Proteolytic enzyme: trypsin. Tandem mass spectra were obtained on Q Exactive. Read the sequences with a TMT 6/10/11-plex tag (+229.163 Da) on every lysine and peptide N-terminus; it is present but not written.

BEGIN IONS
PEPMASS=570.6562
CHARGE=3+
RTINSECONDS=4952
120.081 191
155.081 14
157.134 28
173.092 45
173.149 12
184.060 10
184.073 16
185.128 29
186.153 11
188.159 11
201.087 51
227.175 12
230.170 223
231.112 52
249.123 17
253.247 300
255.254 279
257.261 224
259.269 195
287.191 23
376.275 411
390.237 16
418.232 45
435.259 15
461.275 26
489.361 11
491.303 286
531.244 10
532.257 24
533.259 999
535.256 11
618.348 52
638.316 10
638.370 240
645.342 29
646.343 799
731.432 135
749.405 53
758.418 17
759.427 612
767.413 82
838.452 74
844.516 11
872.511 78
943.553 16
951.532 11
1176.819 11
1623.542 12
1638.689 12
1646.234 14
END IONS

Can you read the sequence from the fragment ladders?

The uncharged mass of the precursor at m/z 570.6562 (3+) is 1708.947 Da.

Beginning at water plus a proton (19.018), read the y ions from the C-terminus:
y1 376.275: +357.257 = K(+229.16)
y2 491.303: +115.028 = D
y3 638.370: +147.067 = F
y4 767.413: +129.043 = E
y5 838.452: +71.039 = A
y6 951.532: +113.080 = L/I
What remains between the final y ion and the whole peptide (MH+)? 758.42 = a gap (residues unknown)

b series, N-terminal end first, starting from the mass of a proton (1.007):
b1 287.191: +286.184 = G with the terminal +229.16
b2 418.232: +131.041 = M
b3 533.259: +115.027 = D
b4 646.343: +113.084 = L/I
b5 759.427: +113.084 = L/I
b6 872.511: +113.084 = L/I
b7 943.553: +71.042 = A

With a calculated mass of 1708.948 Da, GMDLLLAEFDK is the matched peptide. The masses do not tell L from I, so that choice is not read from the ladders.

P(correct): 99%
Peak labels: 376.275: y(1) | 491.303: y(2) | 638.370: y(3) | 767.413: y(4) | 838.452: y(5) | 951.532: y(6) | 287.191: b(1) | 418.232: b(2) | 533.259: b(3) | 646.343: b(4) | 759.427: b(5) | 872.511: b(6) | 943.553: b(7) | 749.405: y(4)-H2O | 390.237: a(2) | 618.348: a(4) | 731.432: a(5) | 844.516: a(6) | 157.134: internal-LA-CO | 173.092: internal-AE-CO | 185.128: internal-LA | 201.087: internal-AE | 227.175: internal-LL | 120.081: immonium F | 230.170: whole tag